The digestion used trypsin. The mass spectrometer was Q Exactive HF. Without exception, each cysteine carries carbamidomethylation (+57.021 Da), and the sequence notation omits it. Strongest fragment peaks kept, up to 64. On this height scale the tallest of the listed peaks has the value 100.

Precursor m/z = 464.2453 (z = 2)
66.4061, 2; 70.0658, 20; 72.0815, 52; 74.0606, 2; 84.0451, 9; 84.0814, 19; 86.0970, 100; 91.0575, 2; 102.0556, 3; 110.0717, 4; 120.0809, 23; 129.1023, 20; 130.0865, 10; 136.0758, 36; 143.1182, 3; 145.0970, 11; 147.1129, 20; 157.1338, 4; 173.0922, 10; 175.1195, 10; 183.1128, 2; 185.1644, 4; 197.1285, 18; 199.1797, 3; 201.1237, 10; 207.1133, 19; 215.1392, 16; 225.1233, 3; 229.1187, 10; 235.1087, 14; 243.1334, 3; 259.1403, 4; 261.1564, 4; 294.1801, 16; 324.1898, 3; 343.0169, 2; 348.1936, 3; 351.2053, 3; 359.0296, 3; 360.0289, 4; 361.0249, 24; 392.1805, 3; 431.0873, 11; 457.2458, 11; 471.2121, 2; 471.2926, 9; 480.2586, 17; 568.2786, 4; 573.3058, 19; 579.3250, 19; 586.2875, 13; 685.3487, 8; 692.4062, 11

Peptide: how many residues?
Peptide length = 7 residues.

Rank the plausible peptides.
ELVEYFK 0.98

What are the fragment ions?
immonium L/I at 86.10 | immonium V at 72.08 | immonium Y at 136.08 | immonium F at 120.08 | y1-H2O at 129.10 | y1 at 147.11 | immonium K-NH3 at 84.08 | a2 at 215.14 | y2 at 294.18 | y4 at 586.29 | y3 at 457.25 | y1-NH3 at 130.09 | internal VE at 229.12 | internal VE-CO at 201.12 | immonium E-H2O at 84.05 | y5 at 685.35 | y4-H2O at 568.28 | b3-H2O at 324.19 | a1 at 102.06 | b2 at 243.13 | b2-H2O at 225.12 | internal VEY at 392.18